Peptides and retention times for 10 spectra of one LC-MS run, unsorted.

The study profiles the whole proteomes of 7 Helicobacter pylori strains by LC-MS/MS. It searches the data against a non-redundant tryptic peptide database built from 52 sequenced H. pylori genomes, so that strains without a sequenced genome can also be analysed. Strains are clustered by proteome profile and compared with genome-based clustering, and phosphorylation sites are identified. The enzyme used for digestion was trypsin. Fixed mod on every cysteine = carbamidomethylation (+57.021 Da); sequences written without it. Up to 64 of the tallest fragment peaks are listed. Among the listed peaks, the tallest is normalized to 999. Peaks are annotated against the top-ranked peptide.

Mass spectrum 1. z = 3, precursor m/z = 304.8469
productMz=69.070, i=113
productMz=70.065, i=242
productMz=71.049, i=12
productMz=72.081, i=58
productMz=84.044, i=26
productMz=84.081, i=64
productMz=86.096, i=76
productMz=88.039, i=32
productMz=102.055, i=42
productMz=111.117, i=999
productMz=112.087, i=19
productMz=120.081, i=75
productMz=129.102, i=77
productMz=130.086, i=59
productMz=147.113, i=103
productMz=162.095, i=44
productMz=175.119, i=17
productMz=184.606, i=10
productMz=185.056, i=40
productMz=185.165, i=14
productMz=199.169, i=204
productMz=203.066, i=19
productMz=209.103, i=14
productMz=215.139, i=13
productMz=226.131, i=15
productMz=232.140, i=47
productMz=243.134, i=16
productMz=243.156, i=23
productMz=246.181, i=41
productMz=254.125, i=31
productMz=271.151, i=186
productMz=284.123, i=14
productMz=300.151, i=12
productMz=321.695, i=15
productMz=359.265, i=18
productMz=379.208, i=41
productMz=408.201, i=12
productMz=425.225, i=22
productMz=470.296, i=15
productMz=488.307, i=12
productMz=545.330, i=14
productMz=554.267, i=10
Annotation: 147.11 -> y1+, 246.18 -> y2+, 359.27 -> y3+, 488.31 -> y4+, 545.33 -> y5+, 321.70 -> y6++, 271.15 -> b2+, 184.61 -> b3++, 425.23 -> b4+, 554.27 -> b5+, 129.10 -> y1-H2O+, 130.09 -> y1-NH3+, 470.30 -> y4-H2O+, 254.13 -> b2-NH3+, 408.20 -> b4-NH3+, 243.16 -> a2+, 284.12 -> internal PGE, 70.07 -> P immonium, 72.08 -> V immonium, 84.04 -> E-H2O immonium, 84.08 -> K-NH3 immonium, 86.10 -> L/I immonium, 102.06 -> E immonium, 112.09 -> R-NH3 immonium
Proposed peptide: RNPGELVK
P(correct): 99%
Runners-up: none found
Recorded at 85.3 min

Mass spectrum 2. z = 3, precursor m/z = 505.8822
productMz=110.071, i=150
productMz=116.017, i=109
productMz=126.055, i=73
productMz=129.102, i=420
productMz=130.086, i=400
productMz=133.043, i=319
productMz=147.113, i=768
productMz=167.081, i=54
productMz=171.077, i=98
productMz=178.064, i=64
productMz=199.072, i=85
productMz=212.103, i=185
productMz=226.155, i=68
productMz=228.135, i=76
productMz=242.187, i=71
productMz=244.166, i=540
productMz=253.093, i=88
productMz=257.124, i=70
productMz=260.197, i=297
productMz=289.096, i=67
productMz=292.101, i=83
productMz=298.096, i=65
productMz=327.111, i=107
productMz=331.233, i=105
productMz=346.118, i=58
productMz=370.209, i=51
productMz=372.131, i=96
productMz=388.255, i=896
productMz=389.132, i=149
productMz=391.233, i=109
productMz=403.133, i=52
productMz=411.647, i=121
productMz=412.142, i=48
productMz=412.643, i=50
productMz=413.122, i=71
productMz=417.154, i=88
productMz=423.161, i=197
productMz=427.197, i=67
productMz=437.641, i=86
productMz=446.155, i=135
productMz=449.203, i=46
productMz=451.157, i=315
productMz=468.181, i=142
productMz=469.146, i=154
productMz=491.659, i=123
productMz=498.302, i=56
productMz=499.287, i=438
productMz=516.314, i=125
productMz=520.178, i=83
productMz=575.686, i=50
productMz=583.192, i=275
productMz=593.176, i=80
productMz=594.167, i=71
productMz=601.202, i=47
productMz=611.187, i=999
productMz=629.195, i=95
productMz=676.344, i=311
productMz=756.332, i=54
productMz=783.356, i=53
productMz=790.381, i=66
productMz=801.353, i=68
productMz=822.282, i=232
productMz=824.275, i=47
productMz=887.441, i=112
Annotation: 147.11 -> y1+, 260.20 -> y2+, 331.23 -> y3+, 388.26 -> y4+, 516.31 -> y5+, 676.34 -> y6+, 790.38 -> y7+, 887.44 -> y8+, 629.20 -> b5+, 129.10 -> y1-H2O+, 130.09 -> y1-NH3+, 242.19 -> y2-H2O+, 499.29 -> y5-NH3+, 199.07 -> b2-H2O+, 451.16 -> b4-H2O+, 611.19 -> b5-H2O+, 822.28 -> b7-H2O+, 411.65 -> b7-H2O++, 412.14 -> b7-NH3++, 491.66 -> b8-H2O++, 601.20 -> a5+, 212.10 -> internal PN, 253.09 -> internal DH, 257.12 -> internal QGA, 289.10 -> internal CQ, 298.10 -> internal HC, 346.12 -> internal CQG, 370.21 -> internal QGAL, 372.13 -> internal CPN, 413.12 -> internal DHC, 417.15 -> internal CQGA, 110.07 -> H immonium, 133.04 -> C(cam) immonium, 412.64 -> b7-NH3++ isotope
Proposed peptide: ESDHCPNCQGALK
P(correct): 99%
Runners-up: none found
Recorded at 86.8 min

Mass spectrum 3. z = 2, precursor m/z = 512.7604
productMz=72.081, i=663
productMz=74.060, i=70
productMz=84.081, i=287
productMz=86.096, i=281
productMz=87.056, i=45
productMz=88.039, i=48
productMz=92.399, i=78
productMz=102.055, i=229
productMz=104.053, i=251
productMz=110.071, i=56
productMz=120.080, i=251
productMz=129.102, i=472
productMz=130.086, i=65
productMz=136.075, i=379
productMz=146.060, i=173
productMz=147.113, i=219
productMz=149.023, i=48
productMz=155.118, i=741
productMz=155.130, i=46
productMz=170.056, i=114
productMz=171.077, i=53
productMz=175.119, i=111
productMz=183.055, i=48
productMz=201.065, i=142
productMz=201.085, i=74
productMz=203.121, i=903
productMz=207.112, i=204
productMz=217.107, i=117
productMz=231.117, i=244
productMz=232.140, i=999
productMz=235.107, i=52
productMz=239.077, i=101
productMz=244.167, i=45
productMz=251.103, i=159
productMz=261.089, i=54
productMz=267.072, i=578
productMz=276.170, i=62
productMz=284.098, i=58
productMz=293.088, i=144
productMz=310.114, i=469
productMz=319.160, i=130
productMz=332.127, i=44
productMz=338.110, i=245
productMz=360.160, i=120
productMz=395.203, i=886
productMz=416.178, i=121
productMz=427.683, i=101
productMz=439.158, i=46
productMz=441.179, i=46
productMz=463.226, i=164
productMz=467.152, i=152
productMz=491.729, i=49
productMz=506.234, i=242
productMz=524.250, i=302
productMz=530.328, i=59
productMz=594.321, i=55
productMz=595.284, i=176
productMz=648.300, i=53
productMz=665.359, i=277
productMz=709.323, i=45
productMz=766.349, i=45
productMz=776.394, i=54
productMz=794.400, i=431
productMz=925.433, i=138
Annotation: 147.11 -> y1+, 319.16 -> y3+, 594.32 -> y5+, 665.36 -> y6+, 794.40 -> y7+, 925.43 -> y8+, 463.23 -> y8++, 231.12 -> b2+, 360.16 -> b3+, 129.10 -> y1-H2O+, 130.09 -> y1-NH3+, 776.39 -> y7-H2O+, 203.12 -> a2+, 332.13 -> internal MEA, 72.08 -> V immonium, 84.08 -> K-NH3 immonium, 88.04 -> D immonium, 102.06 -> E immonium, 104.05 -> M immonium, 120.08 -> F immonium
Proposed peptide: VMEAFKGDK
P(correct): 99%
Runners-up: none found
Recorded at 115.1 min

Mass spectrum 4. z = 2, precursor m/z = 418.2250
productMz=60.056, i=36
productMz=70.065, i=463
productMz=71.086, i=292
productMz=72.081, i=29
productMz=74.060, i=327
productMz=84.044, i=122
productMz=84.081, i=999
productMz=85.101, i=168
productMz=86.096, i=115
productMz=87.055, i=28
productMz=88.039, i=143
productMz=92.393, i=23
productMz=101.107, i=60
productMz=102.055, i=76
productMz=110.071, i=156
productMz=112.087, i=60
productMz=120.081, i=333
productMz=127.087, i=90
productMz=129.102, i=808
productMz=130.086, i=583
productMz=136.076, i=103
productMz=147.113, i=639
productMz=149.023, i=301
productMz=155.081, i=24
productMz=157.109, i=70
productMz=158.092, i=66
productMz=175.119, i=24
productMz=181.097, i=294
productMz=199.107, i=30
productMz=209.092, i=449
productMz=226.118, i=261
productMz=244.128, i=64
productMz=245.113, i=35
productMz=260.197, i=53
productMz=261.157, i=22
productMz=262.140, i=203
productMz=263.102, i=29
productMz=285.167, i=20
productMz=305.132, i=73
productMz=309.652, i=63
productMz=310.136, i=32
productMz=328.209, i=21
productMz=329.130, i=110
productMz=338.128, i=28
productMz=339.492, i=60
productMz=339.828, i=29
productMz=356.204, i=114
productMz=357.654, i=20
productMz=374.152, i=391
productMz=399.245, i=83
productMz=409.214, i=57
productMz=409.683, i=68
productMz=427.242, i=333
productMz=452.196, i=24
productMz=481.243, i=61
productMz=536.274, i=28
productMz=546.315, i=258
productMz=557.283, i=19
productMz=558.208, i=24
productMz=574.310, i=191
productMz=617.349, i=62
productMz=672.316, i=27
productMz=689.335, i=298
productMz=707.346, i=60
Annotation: 147.11 -> y1+, 262.14 -> y2+, 285.17 -> b2+, 356.20 -> b3+, 427.24 -> b4+, 574.31 -> b5+, 689.34 -> b6+, 129.10 -> y1-H2O+, 130.09 -> y1-NH3+, 244.13 -> y2-H2O+, 245.11 -> y2-NH3+, 557.28 -> b5-NH3+, 672.32 -> b6-NH3+, 328.21 -> a3+, 399.25 -> a4+, 546.32 -> a5+, 84.04 -> Q-NH3 immonium, 84.08 -> K-NH3 immonium, 88.04 -> D immonium, 101.11 -> K immonium, 112.09 -> R-NH3 immonium, 120.08 -> F immonium
Proposed peptide: RQAAFDK
P(correct): 98%
Runners-up: none found
Recorded at 63.9 min

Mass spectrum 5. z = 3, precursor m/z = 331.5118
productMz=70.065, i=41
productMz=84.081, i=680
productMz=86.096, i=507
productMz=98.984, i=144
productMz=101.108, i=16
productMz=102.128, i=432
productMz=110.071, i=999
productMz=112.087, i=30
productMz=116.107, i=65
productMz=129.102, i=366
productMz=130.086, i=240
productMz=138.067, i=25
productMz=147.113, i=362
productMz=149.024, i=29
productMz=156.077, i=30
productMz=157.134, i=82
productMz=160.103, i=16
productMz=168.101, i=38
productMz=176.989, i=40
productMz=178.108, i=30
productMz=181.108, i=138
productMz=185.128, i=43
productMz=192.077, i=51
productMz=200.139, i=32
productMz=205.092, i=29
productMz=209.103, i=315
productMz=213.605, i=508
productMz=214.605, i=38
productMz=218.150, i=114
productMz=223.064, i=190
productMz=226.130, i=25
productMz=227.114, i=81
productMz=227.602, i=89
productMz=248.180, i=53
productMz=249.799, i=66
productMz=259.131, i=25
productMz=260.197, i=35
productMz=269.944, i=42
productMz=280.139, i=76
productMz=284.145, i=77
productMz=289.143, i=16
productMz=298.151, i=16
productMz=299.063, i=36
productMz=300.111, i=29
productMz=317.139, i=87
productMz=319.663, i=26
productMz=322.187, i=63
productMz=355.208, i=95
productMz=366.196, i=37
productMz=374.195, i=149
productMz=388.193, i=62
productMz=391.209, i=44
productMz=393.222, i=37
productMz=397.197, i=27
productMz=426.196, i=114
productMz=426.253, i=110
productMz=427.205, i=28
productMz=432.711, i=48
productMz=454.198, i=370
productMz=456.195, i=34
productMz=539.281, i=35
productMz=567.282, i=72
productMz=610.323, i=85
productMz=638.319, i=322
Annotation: 147.11 -> y1+, 218.15 -> y2+, 355.21 -> y3+, 178.11 -> y3++, 317.14 -> b2+, 454.20 -> b3+, 227.60 -> b3++, 567.28 -> b4+, 284.15 -> b4++, 638.32 -> b5+, 319.66 -> b5++, 388.19 -> b6++, 129.10 -> y1-H2O+, 130.09 -> y1-NH3+, 200.14 -> y2-H2O+, 300.11 -> b2-NH3+, 289.14 -> a2+, 610.32 -> a5+, 157.13 -> internal LA-CO, 181.11 -> internal AH-CO, 185.13 -> internal LA, 209.10 -> internal AH, 280.14 -> internal AHA, 322.19 -> internal HLA, 393.22 -> internal LAHA, 84.08 -> K-NH3 immonium, 86.10 -> L/I immonium, 101.11 -> K immonium, 110.07 -> H immonium, 112.09 -> R-NH3 immonium
Proposed peptide: RCHLAHAK
P(correct): 99%
Runners-up: none found
Recorded at 48.1 min

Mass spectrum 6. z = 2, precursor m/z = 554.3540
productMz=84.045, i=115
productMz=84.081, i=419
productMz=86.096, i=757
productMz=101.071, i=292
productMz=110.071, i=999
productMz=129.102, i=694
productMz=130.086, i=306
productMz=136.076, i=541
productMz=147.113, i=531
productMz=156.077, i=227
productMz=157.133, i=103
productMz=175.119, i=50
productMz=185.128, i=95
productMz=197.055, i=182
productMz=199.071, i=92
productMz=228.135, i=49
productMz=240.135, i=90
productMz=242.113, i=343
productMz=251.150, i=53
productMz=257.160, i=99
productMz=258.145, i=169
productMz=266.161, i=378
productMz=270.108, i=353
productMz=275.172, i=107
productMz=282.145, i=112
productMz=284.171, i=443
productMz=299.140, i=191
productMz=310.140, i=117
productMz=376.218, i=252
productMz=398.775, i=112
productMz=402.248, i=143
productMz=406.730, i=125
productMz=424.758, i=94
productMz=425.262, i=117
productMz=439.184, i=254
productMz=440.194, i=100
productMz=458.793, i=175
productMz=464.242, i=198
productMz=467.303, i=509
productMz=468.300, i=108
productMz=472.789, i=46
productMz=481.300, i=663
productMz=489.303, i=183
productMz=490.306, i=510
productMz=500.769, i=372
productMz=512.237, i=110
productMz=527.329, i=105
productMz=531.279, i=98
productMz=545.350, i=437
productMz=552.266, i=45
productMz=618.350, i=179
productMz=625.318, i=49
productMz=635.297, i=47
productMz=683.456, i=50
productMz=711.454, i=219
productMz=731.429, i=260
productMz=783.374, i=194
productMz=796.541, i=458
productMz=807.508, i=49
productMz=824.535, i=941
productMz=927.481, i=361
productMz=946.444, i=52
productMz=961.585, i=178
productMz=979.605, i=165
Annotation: 147.11 -> y1+, 284.17 -> y2+, 527.33 -> b4+, 711.45 -> b6+, 824.54 -> b7+, 961.59 -> b8+, 481.30 -> b8++, 129.10 -> y1-H2O+, 130.09 -> y1-NH3+, 266.16 -> y2-H2O+, 807.51 -> b7-NH3+, 472.79 -> b8-NH3++, 683.46 -> a6+, 796.54 -> a7+, 545.35 -> parent-H2O++, 84.05 -> E-H2O immonium, 84.08 -> K-NH3 immonium, 86.10 -> L/I immonium, 110.07 -> H immonium
Proposed peptide: RKLELALHK
P(correct): 98%
Runners-up: none found
Recorded at 117.6 min

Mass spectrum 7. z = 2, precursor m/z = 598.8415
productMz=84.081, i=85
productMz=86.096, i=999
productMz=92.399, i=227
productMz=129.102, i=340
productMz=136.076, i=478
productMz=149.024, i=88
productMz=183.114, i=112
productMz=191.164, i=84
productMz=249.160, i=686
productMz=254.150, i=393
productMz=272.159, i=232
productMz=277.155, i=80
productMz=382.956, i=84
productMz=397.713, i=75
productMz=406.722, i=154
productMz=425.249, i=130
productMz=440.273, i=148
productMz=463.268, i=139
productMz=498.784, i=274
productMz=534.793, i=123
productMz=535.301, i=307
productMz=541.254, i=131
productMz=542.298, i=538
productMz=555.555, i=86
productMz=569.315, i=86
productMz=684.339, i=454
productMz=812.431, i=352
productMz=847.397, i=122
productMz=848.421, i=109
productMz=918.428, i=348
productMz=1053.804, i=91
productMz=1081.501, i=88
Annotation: 440.27 -> y3+, 569.32 -> y4+, 684.34 -> y5+, 812.43 -> y6+, 406.72 -> y6++, 463.27 -> y7++, 498.78 -> y8++, 542.30 -> y9++, 272.16 -> b3+, 129.10 -> y1-H2O+, 397.71 -> y6-H2O++, 183.11 -> b2-H2O+, 254.15 -> b3-H2O+, 84.08 -> K-NH3 immonium, 86.10 -> L/I immonium
Proposed peptide: ISAIKDEHRK
P(correct): 99%
Runners-up: none found
Recorded at 57.7 min

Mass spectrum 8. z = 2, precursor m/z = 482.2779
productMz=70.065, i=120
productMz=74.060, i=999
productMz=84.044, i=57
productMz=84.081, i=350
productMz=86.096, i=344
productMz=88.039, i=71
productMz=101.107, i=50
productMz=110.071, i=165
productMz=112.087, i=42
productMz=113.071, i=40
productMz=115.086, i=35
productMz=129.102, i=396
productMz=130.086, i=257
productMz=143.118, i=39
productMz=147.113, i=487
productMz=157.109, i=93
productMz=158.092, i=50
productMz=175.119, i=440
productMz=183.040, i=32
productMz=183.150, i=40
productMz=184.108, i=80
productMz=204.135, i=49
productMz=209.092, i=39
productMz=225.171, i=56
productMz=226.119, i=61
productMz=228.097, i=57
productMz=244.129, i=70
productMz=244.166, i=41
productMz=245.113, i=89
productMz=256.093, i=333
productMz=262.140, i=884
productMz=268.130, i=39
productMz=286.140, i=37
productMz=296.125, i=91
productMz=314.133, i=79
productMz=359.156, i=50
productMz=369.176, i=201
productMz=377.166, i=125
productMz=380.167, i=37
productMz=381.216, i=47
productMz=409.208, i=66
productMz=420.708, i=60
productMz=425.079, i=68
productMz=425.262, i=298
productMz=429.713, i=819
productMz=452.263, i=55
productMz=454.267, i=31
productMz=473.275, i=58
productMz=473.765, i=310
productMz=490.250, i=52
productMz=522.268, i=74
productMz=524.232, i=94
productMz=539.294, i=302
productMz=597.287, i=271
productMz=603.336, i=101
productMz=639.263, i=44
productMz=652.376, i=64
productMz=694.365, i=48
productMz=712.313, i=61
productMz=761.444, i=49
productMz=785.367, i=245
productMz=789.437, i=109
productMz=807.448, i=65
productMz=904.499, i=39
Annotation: 175.12 -> y1+, 425.26 -> y3+, 694.37 -> y6+, 807.45 -> y7+, 539.29 -> b5+, 652.38 -> b6+, 789.44 -> b7+, 157.11 -> y1-H2O+, 158.09 -> y1-NH3+, 522.27 -> b5-NH3+, 761.44 -> a7+, 473.28 -> parent-H2O++, 473.77 -> parent-NH3++, 70.07 -> P immonium, 86.10 -> L/I immonium, 88.04 -> D immonium, 110.07 -> H immonium, 112.09 -> R-NH3 immonium
Proposed peptide: RIGPDLHR
P(correct): 98%
Runners-up: none found
Recorded at 106.9 min

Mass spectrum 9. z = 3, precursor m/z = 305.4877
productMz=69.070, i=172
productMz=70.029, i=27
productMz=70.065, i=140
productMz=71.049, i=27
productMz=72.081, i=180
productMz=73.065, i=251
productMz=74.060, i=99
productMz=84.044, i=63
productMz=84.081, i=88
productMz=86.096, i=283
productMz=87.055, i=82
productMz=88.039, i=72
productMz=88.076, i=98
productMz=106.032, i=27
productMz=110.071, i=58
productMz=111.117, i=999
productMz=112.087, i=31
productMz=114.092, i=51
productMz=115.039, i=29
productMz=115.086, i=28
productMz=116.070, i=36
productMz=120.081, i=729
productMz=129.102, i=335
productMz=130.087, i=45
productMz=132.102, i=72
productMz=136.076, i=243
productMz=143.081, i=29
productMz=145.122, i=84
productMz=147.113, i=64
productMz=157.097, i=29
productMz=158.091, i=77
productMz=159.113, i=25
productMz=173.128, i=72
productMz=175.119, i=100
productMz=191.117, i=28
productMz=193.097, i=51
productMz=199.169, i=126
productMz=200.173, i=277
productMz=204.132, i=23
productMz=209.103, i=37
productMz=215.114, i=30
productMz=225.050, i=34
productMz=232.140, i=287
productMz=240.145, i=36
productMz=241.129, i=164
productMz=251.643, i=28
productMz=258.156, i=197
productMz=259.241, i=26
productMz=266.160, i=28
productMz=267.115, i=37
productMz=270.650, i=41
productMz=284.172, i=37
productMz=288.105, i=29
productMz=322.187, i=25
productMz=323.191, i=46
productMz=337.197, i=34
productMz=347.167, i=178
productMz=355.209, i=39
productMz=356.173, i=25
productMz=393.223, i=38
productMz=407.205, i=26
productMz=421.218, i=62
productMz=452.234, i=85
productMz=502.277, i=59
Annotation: 175.12 -> y1+, 232.14 -> y2+, 347.17 -> y3+, 407.21 -> y6++, 258.16 -> b2+, 421.22 -> b3+, 158.09 -> y1-NH3+, 215.11 -> y2-NH3+, 240.15 -> b2-H2O+, 241.13 -> b2-NH3+, 74.06 -> a1+, 393.22 -> a3+, 88.04 -> D immonium, 112.09 -> R-NH3 immonium, 120.08 -> F immonium, 136.08 -> Y immonium
Proposed peptide: TRYFDGR
P(correct): 99%
Runners-up: none found
Recorded at 110.2 min

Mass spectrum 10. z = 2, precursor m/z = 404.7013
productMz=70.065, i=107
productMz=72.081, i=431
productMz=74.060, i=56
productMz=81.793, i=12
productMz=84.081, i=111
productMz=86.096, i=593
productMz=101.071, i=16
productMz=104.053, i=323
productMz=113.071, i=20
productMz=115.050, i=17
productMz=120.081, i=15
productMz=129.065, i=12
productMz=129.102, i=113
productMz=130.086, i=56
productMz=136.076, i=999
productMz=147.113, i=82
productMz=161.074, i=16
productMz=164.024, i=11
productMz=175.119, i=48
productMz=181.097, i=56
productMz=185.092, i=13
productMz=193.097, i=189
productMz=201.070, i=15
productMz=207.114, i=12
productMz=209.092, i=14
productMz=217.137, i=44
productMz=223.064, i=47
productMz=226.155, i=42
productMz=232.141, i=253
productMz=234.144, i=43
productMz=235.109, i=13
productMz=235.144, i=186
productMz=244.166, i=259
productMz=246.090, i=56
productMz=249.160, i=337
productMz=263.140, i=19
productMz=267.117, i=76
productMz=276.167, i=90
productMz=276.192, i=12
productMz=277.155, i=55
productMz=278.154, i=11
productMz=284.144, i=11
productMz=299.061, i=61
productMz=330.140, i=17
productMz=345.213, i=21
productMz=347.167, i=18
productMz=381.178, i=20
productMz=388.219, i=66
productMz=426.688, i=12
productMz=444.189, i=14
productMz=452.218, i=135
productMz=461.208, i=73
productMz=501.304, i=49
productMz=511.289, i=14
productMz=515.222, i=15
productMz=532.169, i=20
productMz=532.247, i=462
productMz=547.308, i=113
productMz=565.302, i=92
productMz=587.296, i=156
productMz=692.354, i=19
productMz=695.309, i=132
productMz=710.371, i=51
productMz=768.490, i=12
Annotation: 175.12 -> y1+, 232.14 -> y2+, 347.17 -> y3+, 461.21 -> y4+, 532.25 -> y5+, 695.31 -> y6+, 277.16 -> b2+, 330.14 -> y3-NH3+, 515.22 -> y5-NH3+, 249.16 -> a2+, 207.11 -> internal YA-CO, 235.11 -> internal YA, 86.10 -> L/I immonium, 136.08 -> Y immonium
Proposed peptide: LYANDGR
P(correct): 99%
Runners-up: none found
Recorded at 78.8 min